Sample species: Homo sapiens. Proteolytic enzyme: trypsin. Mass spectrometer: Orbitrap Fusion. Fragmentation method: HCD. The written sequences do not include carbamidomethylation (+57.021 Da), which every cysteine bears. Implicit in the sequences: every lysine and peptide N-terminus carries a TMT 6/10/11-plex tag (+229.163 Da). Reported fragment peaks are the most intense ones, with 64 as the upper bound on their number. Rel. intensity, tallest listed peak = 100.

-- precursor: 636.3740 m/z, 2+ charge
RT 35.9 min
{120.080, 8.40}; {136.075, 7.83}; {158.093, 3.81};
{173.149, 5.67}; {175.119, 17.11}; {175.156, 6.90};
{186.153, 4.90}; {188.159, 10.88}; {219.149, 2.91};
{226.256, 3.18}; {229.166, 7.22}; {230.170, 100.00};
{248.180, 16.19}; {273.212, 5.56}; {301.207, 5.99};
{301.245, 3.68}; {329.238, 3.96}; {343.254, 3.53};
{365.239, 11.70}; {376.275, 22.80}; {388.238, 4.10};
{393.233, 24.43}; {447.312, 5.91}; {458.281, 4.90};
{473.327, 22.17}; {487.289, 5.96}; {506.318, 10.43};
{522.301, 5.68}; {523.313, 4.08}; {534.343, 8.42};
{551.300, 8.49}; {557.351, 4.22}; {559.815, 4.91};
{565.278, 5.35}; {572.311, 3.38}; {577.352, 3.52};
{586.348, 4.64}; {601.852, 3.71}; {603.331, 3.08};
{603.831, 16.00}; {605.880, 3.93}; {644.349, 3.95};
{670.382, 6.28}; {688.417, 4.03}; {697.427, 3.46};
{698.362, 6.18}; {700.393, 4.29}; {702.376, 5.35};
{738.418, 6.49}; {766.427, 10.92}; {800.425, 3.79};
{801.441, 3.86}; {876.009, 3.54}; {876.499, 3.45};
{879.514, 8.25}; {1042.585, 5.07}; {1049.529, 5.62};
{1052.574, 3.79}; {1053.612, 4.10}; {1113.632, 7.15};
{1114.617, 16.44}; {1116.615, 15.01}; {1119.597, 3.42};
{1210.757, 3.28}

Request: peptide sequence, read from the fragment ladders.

The neutral mass calculated from the precursor m/z 636.3740 and charge 2+ is 1270.733 Da.

With water plus a proton (19.018) as the starting point, the y ladder from the C-terminus reads:
y1 376.275: +357.257 = K(+229.16)
y2 447.312: +71.037 = A
y3 534.343: +87.031 = S
y5 766.427: +232.084 = a gap consistent with M + T
y6 879.514: +113.087 = L/I
Intact peptide (MH+) less the final y ion: 392.23 = Y with the terminal +229.16

The b series goes from the N-terminus, and its starting value is a proton (1.007):
b1 393.233: +392.226 = Y with the terminal +229.16
b2 506.318: +113.085 = L/I

Sequence with mass gaps: YL(232.084 Da)SAK. Each L may be isoleucine.

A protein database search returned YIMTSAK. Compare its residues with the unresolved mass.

MT accounts for the 232.084 gap (calc. 232.088).
Calculated mass 1270.736 Da; observed 1270.733 Da.

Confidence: probable, 95%
Ion assignments: 376.275 [y1] | 447.312 [y2] | 534.343 [y3] | 766.427 [y5] | 879.514 [y6] | 393.233 [b1] | 506.318 [b2] | 365.239 [a1] | 136.075 [imm(Y)] | 230.170 [whole tag]